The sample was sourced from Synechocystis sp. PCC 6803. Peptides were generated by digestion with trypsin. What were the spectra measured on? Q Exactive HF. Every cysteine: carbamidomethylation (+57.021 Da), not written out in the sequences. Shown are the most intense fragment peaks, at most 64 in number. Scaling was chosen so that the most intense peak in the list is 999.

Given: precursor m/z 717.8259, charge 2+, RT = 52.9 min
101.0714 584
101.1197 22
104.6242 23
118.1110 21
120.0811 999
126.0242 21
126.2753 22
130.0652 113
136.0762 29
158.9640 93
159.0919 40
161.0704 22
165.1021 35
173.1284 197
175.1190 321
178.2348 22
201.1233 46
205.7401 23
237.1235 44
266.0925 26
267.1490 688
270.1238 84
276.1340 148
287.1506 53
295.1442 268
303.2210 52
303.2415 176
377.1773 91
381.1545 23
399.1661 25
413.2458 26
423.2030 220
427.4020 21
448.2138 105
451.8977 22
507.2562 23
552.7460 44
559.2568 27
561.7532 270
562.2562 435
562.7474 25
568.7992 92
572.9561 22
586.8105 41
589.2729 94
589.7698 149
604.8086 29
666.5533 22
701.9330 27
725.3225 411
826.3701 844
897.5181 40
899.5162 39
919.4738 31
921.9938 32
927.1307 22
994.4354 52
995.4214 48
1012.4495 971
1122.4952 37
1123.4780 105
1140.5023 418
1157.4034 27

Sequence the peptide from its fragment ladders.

The 2+ precursor at m/z 717.8259 corresponds to a neutral mass of 1433.637 Da.

Start at 19.018 (water plus a proton) and follow the y series from the C-terminus:
y1 175.1190: +156.1012 = R
y3 377.1773: +202.0583 = tentatively A + M, or D + S, order unknown
y4 448.2138: +71.0365 = A
y5 562.2562: +114.0424 = N
y6 725.3225: +163.0663 = Y
y7 826.3701: +101.0476 = T
y8 1012.4495: +186.0794 = W
y9 1140.5023: +128.0528 = Q
The gap from the last y ion to the whole peptide (MH+) is 294.14, which corresponds to tentatively F + F

We read the b series from the N-terminus, starting from a proton (1.007):
b2 295.1442: +294.1369 = tentatively F + F
b3 423.2030: +128.0588 = Q

Result: [294.1369]QWTYNA[202.0583]R, incomplete where a mass is shown.

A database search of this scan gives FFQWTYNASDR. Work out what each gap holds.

294.1369: FF, 294.137 by calculation
202.0583: SD, 202.059 by calculation
Its calculated mass is 1433.636 Da, and the precursor gives 1433.637.

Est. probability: 99%
Annotated peaks: 175.1190 = y1+ | 377.1773 = y3+ | 448.2138 = y4+ | 562.2562 = y5+ | 725.3225 = y6+ | 826.3701 = y7+ | 1012.4495 = y8+ | 1140.5023 = y9+ | 295.1442 = b2+ | 423.2030 = b3+ | 994.4354 = y8-H2O+ | 995.4214 = y8-NH3+ | 1122.4952 = y9-H2O+ | 1123.4780 = y9-NH3+ | 561.7532 = y9-H2O++ | 267.1490 = a2+ | 276.1340 = FQ internal | 101.0714 = immonium Q | 120.0811 = immonium F | 136.0762 = immonium Y | 159.0919 = immonium W